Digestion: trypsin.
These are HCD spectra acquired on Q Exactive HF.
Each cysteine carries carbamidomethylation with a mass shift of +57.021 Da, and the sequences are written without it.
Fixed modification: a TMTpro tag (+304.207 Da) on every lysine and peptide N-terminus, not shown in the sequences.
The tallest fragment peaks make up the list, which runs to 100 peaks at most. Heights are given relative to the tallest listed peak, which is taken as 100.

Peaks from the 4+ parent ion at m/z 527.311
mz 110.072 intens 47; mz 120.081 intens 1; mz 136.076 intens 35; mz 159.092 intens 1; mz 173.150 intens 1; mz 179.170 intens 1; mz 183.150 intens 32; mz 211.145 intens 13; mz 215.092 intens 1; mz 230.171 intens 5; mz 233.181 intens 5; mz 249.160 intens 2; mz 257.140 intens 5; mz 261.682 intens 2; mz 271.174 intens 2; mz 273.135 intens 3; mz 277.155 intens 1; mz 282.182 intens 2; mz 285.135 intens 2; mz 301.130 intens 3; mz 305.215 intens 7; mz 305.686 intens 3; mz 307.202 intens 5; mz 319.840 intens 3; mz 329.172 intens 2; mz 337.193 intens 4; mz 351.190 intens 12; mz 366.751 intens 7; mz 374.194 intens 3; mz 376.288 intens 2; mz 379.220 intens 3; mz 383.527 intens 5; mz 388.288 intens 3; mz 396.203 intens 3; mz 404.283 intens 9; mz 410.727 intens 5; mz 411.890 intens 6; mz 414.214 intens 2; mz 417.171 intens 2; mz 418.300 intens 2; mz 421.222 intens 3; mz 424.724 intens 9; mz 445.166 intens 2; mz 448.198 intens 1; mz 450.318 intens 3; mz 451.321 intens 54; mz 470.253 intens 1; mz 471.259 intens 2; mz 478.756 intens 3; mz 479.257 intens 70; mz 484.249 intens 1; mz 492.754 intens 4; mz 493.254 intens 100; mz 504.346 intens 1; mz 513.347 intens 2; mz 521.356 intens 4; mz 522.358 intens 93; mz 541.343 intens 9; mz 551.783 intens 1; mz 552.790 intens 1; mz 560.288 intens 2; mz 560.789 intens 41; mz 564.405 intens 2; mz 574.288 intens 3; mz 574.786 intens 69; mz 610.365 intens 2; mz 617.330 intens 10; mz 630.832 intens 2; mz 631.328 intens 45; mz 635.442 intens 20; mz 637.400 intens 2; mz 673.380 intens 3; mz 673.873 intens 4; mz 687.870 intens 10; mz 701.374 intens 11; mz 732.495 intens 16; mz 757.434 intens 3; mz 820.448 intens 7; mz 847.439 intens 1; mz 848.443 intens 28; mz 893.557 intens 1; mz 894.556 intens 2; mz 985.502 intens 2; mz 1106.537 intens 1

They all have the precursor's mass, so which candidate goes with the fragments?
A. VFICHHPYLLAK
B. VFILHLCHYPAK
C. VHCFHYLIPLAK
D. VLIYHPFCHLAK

C fits best.

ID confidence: 99%
Explained peaks: immonium H = 110.07; immonium F = 120.08; immonium Y = 136.08; int. IP-CO = 183.15; int. IP = 211.15; int. YL-CO = 249.16; int. FH-CO = 257.14; y2++ = 261.68; b2++ = 271.17; int. HY-CO = 273.14; int. YL = 277.16; int. PLA = 282.18; int. FH = 285.14; int. HY = 301.13; whole tag = 305.22; b5+++ = 329.17; b3++ = 351.19; y4++ = 366.75; a1 = 376.29; b6+++ = 383.53; b1 = 404.28; int. HYL = 414.21; b7+++ = 421.22; b4++ = 424.72; int. HCF = 445.17; int. FHY = 448.20; y1 = 451.32; b5-H2O++ = 484.25; b5++ = 493.25; y2-H2O = 504.35; a2 = 513.35; y2 = 522.36; b2 = 541.34; b6++ = 574.79; b7++ = 631.33; y3 = 635.44; a3 = 673.38; b8++ = 687.87; b3 = 701.37; y4 = 732.50; a4 = 820.45; b4 = 848.44; b5 = 985.50